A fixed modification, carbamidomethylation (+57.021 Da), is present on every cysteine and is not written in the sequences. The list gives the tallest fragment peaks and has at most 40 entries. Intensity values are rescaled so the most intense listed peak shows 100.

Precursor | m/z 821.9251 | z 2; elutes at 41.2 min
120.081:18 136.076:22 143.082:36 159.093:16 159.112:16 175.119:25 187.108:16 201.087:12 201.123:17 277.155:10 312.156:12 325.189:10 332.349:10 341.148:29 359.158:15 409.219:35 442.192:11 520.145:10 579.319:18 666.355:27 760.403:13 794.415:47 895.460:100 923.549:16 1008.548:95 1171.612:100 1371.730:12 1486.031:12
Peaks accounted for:
- y1, 175.119
- y3, 409.219
- y5, 579.319
- y6, 666.355
- y7, 794.415
- y8, 895.460
- y9, 1008.548
- y10, 1171.612
- y12, 1371.730
- b2, 143.082
- b4, 359.158
- b4-H2O, 341.148
- int(VS-CO), 159.112
- int(VS), 187.108
- int(AE), 201.087
- int(SL), 201.123
- int(LY), 277.155
- imm F, 120.081
- imm Y, 136.076
Interpretation: AAESLYLTQSAVSFR
Confidence in the match: almost certain, 99%
Mods: none | Calculated mass: 1641.8362 Da | Matched intensity: 86% | Bond coverage: 11 of 14 | Source protein: HTH-type transcriptional regulator HdfR (hdfR, Q8XAW1) | Location: 21-35 | Species: Escherichia coli

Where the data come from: Organisms in this study: Escherichia coli and Saccharomyces cerevisiae. The sample: material: recombinant Trx-Pol32 RBM (aa 248-264) fusion protein expressed in E. coli; treatment: in vitro kinase reaction with TAP-tagged Cka2. The protease here was trypsin. Acquired on Orbitrap Exploris 480 with HCD.